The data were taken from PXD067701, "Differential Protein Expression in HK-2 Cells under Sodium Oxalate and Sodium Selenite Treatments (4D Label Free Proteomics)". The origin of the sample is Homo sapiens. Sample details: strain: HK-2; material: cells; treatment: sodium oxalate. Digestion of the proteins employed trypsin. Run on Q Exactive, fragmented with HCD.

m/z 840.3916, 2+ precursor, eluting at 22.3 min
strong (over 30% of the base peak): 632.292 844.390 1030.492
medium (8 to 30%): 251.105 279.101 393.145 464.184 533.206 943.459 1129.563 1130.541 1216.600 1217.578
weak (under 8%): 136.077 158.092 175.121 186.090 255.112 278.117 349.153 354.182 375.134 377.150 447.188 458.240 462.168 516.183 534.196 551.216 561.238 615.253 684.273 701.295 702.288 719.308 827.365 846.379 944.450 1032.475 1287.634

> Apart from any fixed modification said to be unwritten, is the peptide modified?
No modification to report.

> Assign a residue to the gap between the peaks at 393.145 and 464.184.
The gap is 71.039, which matches alanine (A), residue mass 71.037.

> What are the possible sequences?
- DYNASVSVPDSSGPER - 0.99

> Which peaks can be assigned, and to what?
136.077 (imm. Y) | 158.092 (y1-NH3) | 175.121 (y1) | 186.090 (NA internal) | 251.105 (a2) | 278.117 (YN internal) | 279.101 (b2) | 349.153 (YNA internal) | 375.134 (b3-H2O) | 393.145 (b3) | 458.240 (y4) | 464.184 (b4) | 533.206 (b5-H2O) | 551.216 (b5) | 719.308 (b7-H2O) | 827.365 (y8-NH3) | 844.390 (y8) | 943.459 (y9) | 1030.492 (y10) | 1129.563 (y11) | 1216.600 (y12) | 1287.634 (y13)

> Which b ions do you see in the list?
b2, b3, b4 and b5.